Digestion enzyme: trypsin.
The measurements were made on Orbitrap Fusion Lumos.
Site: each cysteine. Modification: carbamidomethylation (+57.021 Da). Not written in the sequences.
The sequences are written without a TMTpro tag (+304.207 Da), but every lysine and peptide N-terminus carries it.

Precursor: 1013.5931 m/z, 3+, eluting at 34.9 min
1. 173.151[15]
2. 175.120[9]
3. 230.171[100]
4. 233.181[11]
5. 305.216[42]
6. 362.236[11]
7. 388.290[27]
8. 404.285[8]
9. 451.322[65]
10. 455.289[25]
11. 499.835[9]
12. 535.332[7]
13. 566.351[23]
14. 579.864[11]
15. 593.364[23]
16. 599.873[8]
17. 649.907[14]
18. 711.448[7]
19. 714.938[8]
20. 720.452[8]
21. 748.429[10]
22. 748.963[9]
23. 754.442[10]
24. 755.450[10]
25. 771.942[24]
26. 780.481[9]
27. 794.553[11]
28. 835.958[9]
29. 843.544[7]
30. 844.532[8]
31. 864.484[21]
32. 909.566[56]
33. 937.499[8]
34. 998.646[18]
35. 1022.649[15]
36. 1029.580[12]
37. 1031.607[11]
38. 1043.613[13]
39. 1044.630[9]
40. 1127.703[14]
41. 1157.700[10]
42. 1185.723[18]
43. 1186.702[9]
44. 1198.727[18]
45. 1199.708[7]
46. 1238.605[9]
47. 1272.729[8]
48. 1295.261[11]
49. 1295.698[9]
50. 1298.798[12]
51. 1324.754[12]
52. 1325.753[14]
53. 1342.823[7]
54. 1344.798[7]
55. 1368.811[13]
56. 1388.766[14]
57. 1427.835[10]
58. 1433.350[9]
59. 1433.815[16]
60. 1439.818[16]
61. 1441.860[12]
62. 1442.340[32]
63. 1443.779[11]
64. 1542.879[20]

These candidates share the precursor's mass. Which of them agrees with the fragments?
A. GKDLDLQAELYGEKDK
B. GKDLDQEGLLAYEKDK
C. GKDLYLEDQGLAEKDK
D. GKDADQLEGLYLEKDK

Option C. Matched fragment ions of the b and y series: 10 for A, 10 for B, 23 for C and 9 for D.

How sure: 99%
Explained peaks: 305.216 -> tag ion | 362.236 -> b1 | 451.322 -> y1 | 455.289 -> b3^2 | 499.835 -> y3^2 | 566.351 -> y2 | 593.364 -> b5^2 | 599.873 -> y5^2 | 649.907 -> b6^2 | 748.963 -> y8^2 | 771.942 -> b8^2 | 794.553 -> b2 | 835.958 -> b9^2 | 864.484 -> b10^2 | 909.566 -> b3 | 998.646 -> y3 | 1022.649 -> b4 | 1127.703 -> y4 | 1185.723 -> b5 | 1198.727 -> y5 | 1298.798 -> b6 | 1368.811 -> y7 | 1427.835 -> b7 | 1542.879 -> b8